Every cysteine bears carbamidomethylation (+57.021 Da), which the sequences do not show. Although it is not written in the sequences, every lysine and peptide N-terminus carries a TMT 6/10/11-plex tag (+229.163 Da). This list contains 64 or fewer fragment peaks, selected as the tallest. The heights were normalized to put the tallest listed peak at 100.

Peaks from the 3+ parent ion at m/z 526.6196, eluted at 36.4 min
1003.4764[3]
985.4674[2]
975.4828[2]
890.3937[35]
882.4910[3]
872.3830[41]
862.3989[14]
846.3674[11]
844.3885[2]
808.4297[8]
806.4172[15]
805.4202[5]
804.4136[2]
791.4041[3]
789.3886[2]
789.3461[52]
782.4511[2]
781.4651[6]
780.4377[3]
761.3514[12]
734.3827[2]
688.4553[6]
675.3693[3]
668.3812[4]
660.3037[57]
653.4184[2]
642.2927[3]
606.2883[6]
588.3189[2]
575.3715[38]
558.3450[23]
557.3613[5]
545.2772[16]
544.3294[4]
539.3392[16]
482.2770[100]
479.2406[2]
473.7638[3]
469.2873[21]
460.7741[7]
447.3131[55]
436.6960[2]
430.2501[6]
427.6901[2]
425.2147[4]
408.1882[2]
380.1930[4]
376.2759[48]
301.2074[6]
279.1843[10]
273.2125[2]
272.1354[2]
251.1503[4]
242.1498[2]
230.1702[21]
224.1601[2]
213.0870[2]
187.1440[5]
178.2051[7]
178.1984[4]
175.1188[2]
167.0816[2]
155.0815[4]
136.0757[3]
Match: AEDDETLQAK [0.99]
Bond coverage: 9 of 9
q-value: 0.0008
Protein: Treacle protein (Tcof1, O08784)
Neutral mass: 1576.837 Da
Residues whose order the peaks leave open: none
Peak annotations:
660.30  b4
447.31  y2
789.35  b5
376.28  y1
872.38  b6-H2O
575.37  y3
890.39  b6
558.35  y3-NH3
230.17  whole tag
545.28  b3
862.40  a6
761.35  a5
430.25  b2
688.46  y4
301.21  b1
557.36  y3-H2O
642.29  b4-H2O
1003.48  b7
975.48  a7
273.21  a1
242.15  LQ internal
224.16  y2 2+
985.47  b7-H2O

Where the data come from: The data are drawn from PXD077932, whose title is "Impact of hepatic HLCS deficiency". The specimen is from Mus musculus. Recorded for this sample: run type: fraction series; material: liver; genotype: Hlcs floxed; time: 24 h fasted; tmt mix: eGFP-injected control and iCre-injected Hlcs liver knockout; fraction: 7. Proteins were proteolysed with trypsin. MS2 spectra: HCD, acquired on Orbitrap Fusion Lumos.